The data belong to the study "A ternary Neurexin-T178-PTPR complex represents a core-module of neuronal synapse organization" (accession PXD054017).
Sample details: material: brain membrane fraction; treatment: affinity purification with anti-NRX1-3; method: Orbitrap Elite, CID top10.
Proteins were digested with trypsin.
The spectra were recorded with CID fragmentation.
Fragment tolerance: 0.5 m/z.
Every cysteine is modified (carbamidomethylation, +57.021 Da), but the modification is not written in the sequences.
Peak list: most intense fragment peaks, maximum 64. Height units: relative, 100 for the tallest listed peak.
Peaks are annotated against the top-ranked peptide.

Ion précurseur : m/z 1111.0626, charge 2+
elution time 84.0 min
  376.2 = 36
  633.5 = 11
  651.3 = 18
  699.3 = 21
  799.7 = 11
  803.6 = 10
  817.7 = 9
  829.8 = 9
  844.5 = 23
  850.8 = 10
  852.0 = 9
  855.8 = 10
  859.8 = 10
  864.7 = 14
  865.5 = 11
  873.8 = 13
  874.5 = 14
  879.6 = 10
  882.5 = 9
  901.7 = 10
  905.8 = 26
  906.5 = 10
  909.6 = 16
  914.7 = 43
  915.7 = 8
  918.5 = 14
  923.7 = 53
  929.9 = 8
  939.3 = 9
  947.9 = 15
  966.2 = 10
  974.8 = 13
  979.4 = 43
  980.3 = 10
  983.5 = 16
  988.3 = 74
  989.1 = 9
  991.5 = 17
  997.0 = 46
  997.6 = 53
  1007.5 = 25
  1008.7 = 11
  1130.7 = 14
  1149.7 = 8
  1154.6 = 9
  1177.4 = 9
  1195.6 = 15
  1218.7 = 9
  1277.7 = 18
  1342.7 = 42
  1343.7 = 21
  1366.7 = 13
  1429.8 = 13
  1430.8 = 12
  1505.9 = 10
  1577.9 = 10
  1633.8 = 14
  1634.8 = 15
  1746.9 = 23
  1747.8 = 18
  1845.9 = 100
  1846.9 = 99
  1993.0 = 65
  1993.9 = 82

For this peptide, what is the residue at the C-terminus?
L/I, that is, leucine or isoleucine.

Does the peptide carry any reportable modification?
Modifications to report: none.

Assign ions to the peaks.
y3 +FPL = 376.2 | y8 = 879.6 | y13 = 1505.9 | b8 = 844.5 | b9 +Y = 1007.5 | b11 +ST = 1195.6 | b12 +F = 1342.7 | b13 +S = 1429.8 | b15 +GF = 1633.8 | b16 +L = 1746.9 | b17 +V = 1845.9 | b17++ = 923.7 | b18 +F = 1993.0 | b18++ = 997.0 | b7-NH3 = 699.3 | b9 M+1 = 1008.7 | b12 M+1 = 1343.7 | b13 M+1 = 1430.8 | b15 M+1 = 1634.8 | b16 M+1 = 1747.8 | b17 M+1 = 1846.9 | b18 M+1 = 1993.9

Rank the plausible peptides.
GNLMGGWKYSTFSGFLVFPL
Certainty: 99%

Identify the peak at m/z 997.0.
The peak at m/z 997.0 comes from b18++, that is, the first 18 residues (GNLMGGWKYSTFSGFLVF), charge 2+.

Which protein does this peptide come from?
Cerebellin-1 (Cbln1, Q9R171, Mus musculus), residues 174 to 193; it is shared, with other genes numbering 3.

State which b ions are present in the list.
b8, b9, b11, b12, b13, b15, b16, b17 and b18.

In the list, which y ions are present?
y3, y8 and y13.